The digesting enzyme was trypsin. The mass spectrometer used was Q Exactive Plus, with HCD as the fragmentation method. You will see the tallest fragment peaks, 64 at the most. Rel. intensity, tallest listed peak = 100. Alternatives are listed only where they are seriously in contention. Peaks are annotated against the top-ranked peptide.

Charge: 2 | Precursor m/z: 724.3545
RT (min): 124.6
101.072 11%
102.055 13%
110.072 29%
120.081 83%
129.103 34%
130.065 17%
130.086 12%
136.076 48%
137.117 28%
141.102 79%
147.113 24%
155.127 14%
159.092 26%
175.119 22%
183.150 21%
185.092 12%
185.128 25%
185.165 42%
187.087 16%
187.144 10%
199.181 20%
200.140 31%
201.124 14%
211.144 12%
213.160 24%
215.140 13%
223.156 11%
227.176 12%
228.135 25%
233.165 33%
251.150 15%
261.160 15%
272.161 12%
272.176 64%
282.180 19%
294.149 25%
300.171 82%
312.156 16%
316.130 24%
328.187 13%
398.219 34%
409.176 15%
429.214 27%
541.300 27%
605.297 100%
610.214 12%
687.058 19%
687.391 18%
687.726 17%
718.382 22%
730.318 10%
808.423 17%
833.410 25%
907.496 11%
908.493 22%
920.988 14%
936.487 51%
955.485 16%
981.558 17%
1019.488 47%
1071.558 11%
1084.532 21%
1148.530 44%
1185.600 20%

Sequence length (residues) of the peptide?
Length: 11 residues.

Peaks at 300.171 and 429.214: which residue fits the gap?
Peak-to-peak difference 129.043; matches glutamate (E), residue mass 129.043.

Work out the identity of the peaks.
| m/z | ion |
|---|---|
| 605.297 | y5 |
| 300.171 | b2 |
| 272.176 | a2 |
| 1019.488 | y8 |
| 1148.530 | y9 |
| 129.103 | y1-H2O |
| 429.214 | b3 |
| 541.300 | y5-CH4SO |
| 159.092 | immonium W |
| 294.149 | y2 |
| 833.410 | y7 |
| 147.113 | y1 |
| 718.382 | y6 |
| 1084.532 | y9-CH4SO |
| 955.485 | y8-CH4SO |
| 312.156 | internal PVD |
| 409.176 | y3 |
| 102.055 | immonium E |
| 130.086 | y1-NH3 |
| 730.318 | b5 |

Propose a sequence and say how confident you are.
IWEWDIPVDM[Oxidation]K
Posterior probability: 0.99